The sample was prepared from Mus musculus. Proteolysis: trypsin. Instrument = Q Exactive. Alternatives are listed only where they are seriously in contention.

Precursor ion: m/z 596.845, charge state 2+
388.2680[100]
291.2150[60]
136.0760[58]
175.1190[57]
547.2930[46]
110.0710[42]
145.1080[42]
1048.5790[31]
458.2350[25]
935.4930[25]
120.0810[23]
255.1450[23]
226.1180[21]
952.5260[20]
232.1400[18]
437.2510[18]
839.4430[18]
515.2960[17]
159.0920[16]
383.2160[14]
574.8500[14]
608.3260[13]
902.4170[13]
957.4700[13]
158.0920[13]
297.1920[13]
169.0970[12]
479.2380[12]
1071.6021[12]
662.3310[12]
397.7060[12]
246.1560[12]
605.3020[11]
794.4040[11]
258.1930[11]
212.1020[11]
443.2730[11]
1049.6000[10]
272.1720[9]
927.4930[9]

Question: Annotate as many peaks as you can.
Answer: [(175.1190, "y(1) +R"), (437.2510, "y(3) +YV"), (935.4930, "y(8)"), (258.1930, "b(1) +[+144.1021]-L"), (443.2730, "b(3) +GQ"), (158.0920, "y(1)-NH3"), (136.0760, "immonium Y"), (145.1080, "cleaved tag")]

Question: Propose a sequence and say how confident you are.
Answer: [+144.1021]-LGQVVDYVR
Confidence in the match: probable, 95%

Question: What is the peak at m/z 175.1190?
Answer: m/z 175.1190, ion y(1), the last residue (R), charge 1+.